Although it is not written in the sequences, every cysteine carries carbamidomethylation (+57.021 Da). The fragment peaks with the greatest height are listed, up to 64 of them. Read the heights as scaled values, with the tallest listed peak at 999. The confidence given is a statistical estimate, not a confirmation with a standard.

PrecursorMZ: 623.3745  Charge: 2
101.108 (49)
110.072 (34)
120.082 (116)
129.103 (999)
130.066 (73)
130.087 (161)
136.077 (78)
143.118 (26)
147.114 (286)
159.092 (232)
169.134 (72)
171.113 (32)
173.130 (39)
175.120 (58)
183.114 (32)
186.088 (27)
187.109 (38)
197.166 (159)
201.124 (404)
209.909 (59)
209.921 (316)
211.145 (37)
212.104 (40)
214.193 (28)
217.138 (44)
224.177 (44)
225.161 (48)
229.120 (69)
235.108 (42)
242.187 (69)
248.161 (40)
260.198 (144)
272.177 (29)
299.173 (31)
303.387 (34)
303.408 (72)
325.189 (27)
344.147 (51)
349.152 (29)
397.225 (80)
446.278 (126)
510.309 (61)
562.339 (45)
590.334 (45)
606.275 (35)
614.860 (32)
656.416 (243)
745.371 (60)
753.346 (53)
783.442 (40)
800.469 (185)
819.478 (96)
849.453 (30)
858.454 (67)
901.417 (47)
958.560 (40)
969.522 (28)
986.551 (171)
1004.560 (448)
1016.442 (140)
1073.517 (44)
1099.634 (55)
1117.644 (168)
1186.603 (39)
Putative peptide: KIGQYPLWLK
Match probability: 99%
Mass error: +5.1 ppm
Matched intensity: 64%
Bonds covered: 7 of 9
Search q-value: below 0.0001
Taxon: Drosophila melanogaster
Fragment annotation: 101.11 (a1), 129.10 (y1-H2O), 130.09 (y1-NH3), 136.08 (Imm-Y), 143.12 (int IG-CO), 147.11 (y1), 159.09 (Imm-W), 171.11 (int IG), 186.09 (int GQ), 211.15 (int PL), 214.19 (a2), 224.18 (b2-H2O), 225.16 (b2-NH3), 242.19 (b2), 260.20 (y2), 299.17 (int IGQ), 349.15 (int GQY), 397.23 (int PLW), 446.28 (y3), 510.31 (int PLWL), 562.34 (a5), 590.33 (b5), 614.86 (p-NH3++), 656.42 (y5), 783.44 (b7-NH3), 800.47 (b7), 819.48 (y6), 958.56 (a8), 969.52 (b8-NH3), 986.55 (b8), 1004.56 (y8), 1099.63 (b9), 1117.64 (y9)

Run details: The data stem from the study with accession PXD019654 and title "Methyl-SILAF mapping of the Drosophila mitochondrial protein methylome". The sample was prepared from Drosophila melanogaster. The digest was prepared with trypsin. MS/MS fragmentation: HCD.